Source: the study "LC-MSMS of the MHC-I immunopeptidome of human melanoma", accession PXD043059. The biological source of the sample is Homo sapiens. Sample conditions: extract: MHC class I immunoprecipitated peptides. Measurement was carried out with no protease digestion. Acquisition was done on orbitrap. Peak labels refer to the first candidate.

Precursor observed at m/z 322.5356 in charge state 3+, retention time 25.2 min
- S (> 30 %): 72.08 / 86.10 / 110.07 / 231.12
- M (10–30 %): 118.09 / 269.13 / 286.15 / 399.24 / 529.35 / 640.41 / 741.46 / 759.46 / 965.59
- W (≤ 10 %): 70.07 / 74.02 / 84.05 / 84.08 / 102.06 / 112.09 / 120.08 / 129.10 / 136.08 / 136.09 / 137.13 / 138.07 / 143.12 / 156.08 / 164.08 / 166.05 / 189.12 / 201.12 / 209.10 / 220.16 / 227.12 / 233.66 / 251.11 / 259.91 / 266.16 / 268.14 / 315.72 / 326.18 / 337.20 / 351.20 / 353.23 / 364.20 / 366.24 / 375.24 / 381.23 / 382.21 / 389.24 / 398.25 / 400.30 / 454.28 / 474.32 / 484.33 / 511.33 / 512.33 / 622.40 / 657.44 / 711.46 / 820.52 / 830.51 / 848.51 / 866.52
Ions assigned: y1 (118.09) | y2 (189.12) | y3 (326.18) | y4 (454.28) | b2 (286.15) | b3 (399.24) | b5 (640.41) | b6^2 (389.24) | b7 (848.51) | b2-18 (268.14) | b2-17 (269.13) | b3-18 (381.23) | b3-17 (382.21) | b5-18 (622.40) | b6-18 (759.46) | b7-18 (830.51) | a1 (102.06) | a7 (820.52) | p (965.59) | internal-HA (209.10) | internal-KH (266.16) | internal-KHA (337.20) | immonium V (72.08) | immonium E-18 (84.05) | immonium K-17 (84.08) | immonium L/I (86.10) | immonium H (110.07) | immonium R-17 (112.09)
Peptide candidates:
#1 ERLIKHAV 99%
Formula: C43H76N14O11
Monoisotopic mass: 964.5818 Da
Precursor error: +3.3 ppm
Share of listed intensity explained: 69%
Backbone bonds with an ion: 6 of 7
From protein: 116 kDa U5 small nuclear ribonucleoprotein component (EFTUD2, Q15029)
Position in protein: 240-247
Species: Homo sapiens
Neutral mass: 964.585 Da